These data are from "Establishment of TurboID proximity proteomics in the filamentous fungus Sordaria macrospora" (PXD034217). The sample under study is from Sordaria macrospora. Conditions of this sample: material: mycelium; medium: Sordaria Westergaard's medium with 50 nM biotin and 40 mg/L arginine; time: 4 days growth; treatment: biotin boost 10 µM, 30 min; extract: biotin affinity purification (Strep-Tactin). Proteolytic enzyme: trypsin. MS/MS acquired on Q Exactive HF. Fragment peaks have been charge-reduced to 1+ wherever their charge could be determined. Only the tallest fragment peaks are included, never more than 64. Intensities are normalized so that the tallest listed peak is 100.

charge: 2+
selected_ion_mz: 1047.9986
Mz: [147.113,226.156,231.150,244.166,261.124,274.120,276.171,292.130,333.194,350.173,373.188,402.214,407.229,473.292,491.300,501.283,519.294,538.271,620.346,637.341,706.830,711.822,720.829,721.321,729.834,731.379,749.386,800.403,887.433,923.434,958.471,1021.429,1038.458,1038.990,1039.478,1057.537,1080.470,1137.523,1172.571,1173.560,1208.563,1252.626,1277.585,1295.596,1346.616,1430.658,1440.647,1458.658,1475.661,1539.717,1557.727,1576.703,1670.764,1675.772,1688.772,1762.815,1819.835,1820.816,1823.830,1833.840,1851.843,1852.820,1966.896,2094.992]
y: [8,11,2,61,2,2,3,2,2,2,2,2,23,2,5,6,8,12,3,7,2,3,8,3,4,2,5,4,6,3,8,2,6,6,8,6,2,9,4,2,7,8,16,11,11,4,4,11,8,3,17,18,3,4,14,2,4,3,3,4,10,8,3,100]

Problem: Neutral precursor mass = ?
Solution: 2093.983 Da, from (m/z − 1.00728) × 2.

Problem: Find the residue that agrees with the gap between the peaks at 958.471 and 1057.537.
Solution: The separation is 99.066, consistent with valine (V) at residue mass 99.068.

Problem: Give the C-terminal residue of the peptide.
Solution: K, that is, lysine.

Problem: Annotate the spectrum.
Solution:
- y1+ +K, 147.113
- y2+ +P, 244.166
- y3+ +Y, 407.229
- y4+ +M, 538.271
- y5+ +V, 637.341
- y6+ +Y, 800.403
- y7+ +S, 887.433
- y8+ +A, 958.471
- y9+ +V, 1057.537
- y10+ +D, 1172.571
- y11+ +C[+71.0371], 1346.616
- y12+ +E, 1475.661
- y13+ +T, 1576.703
- y14+ +V, 1675.772
- y15+ +S, 1762.815
- y16+ +G, 1819.835
- y17+ +F, 1966.896
- b2+ +KF, 276.171
- b3+ +G, 333.194
- b5+ +SV, 519.294
- b6+ +T, 620.346
- b7+ +E, 749.386
- b8+ +C[+71.0371], 923.434
- b9+ +D, 1038.458
- b10+ +V, 1137.523
- b11+ +A, 1208.563
- b12+ +S, 1295.596
- b13+ +Y, 1458.658
- b13++, 729.834
- b14+ +V, 1557.727
- b15+ +M, 1688.772
- b16+ +Y, 1851.843
- y2-H2O+, 226.156
- b4-H2O+, 402.214
- b5-H2O+, 501.283
- b7-H2O+, 731.379
- b9-NH3+, 1021.429
- b12-H2O+, 1277.585
- b13-H2O+, 1440.647
- b13-H2O++, 720.829
- b13-NH3++, 721.321
- b14-H2O+, 1539.717
- b15-H2O+, 1670.764
- b16-H2O+, 1833.840
- a5+, 491.300
- a13+, 1430.658
- a16+, 1823.830
- p-H2O++, 1038.990
- p-NH3++, 1039.478
- p+, 2094.992
- int(YP), 261.124
- int(FGS-H2O), 274.120
- int(FGS), 292.130
- int(SYV), 350.173

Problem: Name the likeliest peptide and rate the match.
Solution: KFGSVTEC[+71.0371]DVASYVMYPK
Conf.: 90%